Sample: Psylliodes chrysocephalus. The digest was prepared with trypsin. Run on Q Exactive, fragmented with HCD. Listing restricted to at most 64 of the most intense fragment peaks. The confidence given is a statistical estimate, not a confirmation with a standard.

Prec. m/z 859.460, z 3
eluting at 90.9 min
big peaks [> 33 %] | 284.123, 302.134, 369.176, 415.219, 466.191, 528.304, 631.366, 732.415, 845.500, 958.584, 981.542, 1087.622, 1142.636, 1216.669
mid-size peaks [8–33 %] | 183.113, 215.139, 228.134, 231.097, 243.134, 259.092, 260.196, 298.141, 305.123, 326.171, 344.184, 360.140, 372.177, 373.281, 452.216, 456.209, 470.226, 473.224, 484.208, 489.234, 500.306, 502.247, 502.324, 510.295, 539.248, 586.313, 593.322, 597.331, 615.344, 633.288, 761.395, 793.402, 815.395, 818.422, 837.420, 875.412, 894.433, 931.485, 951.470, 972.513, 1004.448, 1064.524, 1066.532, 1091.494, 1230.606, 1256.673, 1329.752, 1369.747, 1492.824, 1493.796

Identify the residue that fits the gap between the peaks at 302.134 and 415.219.
Taking the difference yields 113.085, in agreement with leucine or isoleucine (L/I), residue mass 113.084.

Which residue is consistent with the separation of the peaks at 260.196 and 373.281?
Gap 113.085: leucine or isoleucine (L/I), residue mass 113.084.

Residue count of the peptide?
Its length is 23 residues.

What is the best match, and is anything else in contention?
ATELLSPAEATYLEEILTEEIIK (0.99)

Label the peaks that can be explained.
m/z 732.415: y6
m/z 845.500: y7
m/z 1216.669: y10
m/z 415.219: b4
m/z 284.123: b3-H2O
m/z 302.134: b3
m/z 1087.622: y9
m/z 958.584: y8
m/z 631.366: y5
m/z 369.176: PAEA internal
m/z 528.304: b5
m/z 260.196: y2
m/z 473.224: LTEE internal
m/z 502.324: y4
m/z 243.134: EL internal
m/z 1329.752: y11
m/z 298.141: PAE internal
m/z 372.177: LEE internal
m/z 373.281: y3
m/z 259.092: EE internal
m/z 215.139: LT internal
m/z 344.184: TEL internal
m/z 510.295: b5-H2O
m/z 1492.824: y12
m/z 231.097: TE internal
m/z 500.306: a5
m/z 360.140: TEE internal
m/z 633.288: PAEATY internal
m/z 470.226: PAEAT internal
m/z 972.513: y17-H2O++
m/z 326.171: TEL-H2O internal

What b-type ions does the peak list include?
b3, b4 and b5.

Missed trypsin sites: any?
The peptide contains none.

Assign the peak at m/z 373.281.
The peak at m/z 373.281 belongs to y3, i.e. the last 3 residues (IIK), charge 1+.